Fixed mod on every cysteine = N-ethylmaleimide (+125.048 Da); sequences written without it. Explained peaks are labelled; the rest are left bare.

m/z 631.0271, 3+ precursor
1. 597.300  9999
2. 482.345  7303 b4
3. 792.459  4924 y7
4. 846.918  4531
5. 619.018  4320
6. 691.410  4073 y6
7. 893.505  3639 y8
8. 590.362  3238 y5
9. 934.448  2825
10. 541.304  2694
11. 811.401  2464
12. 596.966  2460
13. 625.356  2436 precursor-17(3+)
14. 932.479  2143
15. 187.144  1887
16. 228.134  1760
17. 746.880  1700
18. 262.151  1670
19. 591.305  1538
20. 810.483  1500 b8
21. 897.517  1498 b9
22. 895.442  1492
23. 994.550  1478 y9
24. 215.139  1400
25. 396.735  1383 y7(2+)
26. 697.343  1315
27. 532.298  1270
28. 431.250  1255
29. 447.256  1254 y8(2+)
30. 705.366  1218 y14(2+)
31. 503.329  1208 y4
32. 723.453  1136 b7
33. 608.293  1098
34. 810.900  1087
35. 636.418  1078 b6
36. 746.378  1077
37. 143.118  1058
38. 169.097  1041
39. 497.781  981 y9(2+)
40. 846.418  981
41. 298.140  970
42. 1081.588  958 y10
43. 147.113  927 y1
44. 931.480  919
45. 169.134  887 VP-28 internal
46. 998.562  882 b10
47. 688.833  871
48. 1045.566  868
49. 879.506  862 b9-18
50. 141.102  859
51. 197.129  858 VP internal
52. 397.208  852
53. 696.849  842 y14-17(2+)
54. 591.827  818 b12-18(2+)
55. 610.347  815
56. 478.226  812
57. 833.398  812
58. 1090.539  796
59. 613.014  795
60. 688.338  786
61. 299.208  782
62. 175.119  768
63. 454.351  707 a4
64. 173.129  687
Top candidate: RLLVPGSSSTTTTSSLRK (99%)
Theoretical neutral mass: 1890.0534 Da
Backbone bonds with an ion: 11 of 17
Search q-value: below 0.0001
Protein match: 205 kDa microtubule-associated protein (Map205, P23226)

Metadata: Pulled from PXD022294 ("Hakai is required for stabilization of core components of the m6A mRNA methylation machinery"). The sample originates from Drosophila melanogaster. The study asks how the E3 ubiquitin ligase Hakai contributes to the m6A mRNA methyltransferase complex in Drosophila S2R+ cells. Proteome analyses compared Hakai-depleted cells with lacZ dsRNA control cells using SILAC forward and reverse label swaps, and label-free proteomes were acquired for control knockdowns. Sample details: strain: S2R+; material: cells; genotype: control knockdown (lacZ dsRNA). Proteins were cut into peptides with trypsin. Tandem mass spectra were obtained on Q Exactive Plus by means of HCD fragmentation.